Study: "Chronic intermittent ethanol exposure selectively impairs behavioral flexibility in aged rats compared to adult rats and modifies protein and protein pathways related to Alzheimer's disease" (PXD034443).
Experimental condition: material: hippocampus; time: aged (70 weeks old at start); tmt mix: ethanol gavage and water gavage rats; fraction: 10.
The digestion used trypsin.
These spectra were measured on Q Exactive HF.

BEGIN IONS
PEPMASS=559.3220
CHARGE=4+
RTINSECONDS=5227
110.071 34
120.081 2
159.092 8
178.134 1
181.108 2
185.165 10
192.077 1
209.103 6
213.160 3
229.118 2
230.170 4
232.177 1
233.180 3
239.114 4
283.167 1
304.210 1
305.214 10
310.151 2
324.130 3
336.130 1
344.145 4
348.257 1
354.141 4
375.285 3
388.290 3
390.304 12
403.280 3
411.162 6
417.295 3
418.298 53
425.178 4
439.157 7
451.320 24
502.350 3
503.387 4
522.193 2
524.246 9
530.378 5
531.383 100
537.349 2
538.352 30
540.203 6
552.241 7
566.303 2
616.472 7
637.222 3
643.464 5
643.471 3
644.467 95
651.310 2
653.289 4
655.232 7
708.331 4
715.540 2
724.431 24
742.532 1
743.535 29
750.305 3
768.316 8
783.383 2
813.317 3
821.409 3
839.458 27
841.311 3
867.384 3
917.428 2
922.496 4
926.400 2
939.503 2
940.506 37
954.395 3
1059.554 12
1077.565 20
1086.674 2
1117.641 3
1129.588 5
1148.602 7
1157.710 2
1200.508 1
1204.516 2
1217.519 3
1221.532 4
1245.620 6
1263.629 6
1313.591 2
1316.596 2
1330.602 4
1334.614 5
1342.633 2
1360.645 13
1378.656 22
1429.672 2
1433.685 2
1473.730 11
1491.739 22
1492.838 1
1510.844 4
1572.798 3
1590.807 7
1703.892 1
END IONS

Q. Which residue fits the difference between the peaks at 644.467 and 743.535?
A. The peaks are 99.068 apart, matching valine (V) with residue mass 99.068.

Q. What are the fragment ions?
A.
110.071: H immonium
159.092: W immonium
181.108: AH-CO internal
185.165: LV-CO internal
209.103: AH internal
213.160: LV internal
229.118: ID internal
239.114: HT internal
305.214: cleaved tag
310.151: AHT internal
324.130: DAH internal
336.130: HTD-H2O internal
344.145: IDD internal
354.141: HTD internal
390.304: a1
418.298: b1
425.178: DAHT internal
439.157: DDAH internal
451.320: y1
503.387: a2
531.383: b2
538.352: y2
616.472: a3
644.467: b3
715.540: a4
724.431: y3
743.535: b4
839.458: y4
922.496: y5-H2O
940.506: y5
1059.554: y6-H2O
1077.565: y6
1086.674: b7
1117.641: precursor 2+
1148.602: y7
1157.710: b8
1245.620: y8-H2O
1263.629: y8
1360.645: y9-H2O
1378.656: y9
1473.730: y10-H2O
1491.739: y10
1492.838: b11-H2O
1510.844: b11
1572.798: y11-H2O
1590.807: y11
1703.892: y12

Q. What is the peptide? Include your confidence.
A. (tmtpro)-ILLVIDDAHTDWSK(tmtpro)
Probability correct: 99%

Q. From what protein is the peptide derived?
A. Synapsin-3 (Syn3, O70441), residues 93 to 106.

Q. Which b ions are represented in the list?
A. b1, b2, b3, b4, b7, b8 and b11.